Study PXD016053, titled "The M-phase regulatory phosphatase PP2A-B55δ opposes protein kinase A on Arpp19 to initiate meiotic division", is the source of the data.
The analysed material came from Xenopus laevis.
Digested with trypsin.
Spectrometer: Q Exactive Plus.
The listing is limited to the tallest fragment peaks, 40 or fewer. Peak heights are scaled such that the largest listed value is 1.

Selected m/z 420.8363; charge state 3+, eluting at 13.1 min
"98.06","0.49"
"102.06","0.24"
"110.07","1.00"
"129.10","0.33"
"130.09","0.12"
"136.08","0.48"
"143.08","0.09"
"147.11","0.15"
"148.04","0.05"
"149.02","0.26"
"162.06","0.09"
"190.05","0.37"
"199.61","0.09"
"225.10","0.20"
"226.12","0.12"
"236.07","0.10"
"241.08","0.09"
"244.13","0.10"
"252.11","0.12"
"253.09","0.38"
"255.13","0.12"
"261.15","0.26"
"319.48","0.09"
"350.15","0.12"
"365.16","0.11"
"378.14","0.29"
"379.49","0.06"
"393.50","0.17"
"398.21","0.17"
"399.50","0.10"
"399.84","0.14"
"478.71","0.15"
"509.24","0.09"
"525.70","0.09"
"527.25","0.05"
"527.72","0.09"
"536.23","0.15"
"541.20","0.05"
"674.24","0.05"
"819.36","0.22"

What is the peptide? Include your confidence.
{"[Acetyl]-M[Oxidation]DHYEEHNK": "99%"}

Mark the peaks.
| m/z | ion |
|---|---|
| 147.11 | y1 |
| 261.15 | y2 |
| 398.21 | y3 |
| 199.61 | y3^2 |
| 527.25 | y4 |
| 819.36 | y6 |
| 478.71 | y7^2 |
| 319.48 | y7^3 |
| 536.23 | y8^2 |
| 190.05 | b1 |
| 129.10 | y1-H2O |
| 130.09 | y1-NH3 |
| 244.13 | y2-NH3 |
| 509.24 | y4-H2O |
| 255.13 | y4-H2O^2 |
| 527.72 | y8-NH3^2 |
| 241.08 | b2-CH4SO |
| 378.14 | b3-CH4SO |
| 541.20 | b4-CH4SO |
| 162.06 | a1 |
| 399.50 | parent-CH4SO^3 |
| 225.10 | internal DH-CO |
| 252.11 | internal HN |
| 253.09 | internal DH |
| 102.06 | imm(E) |
| 110.07 | imm(H) |
| 136.08 | imm(Y) |
| 399.84 | parent-CH4SO^3 M+1 |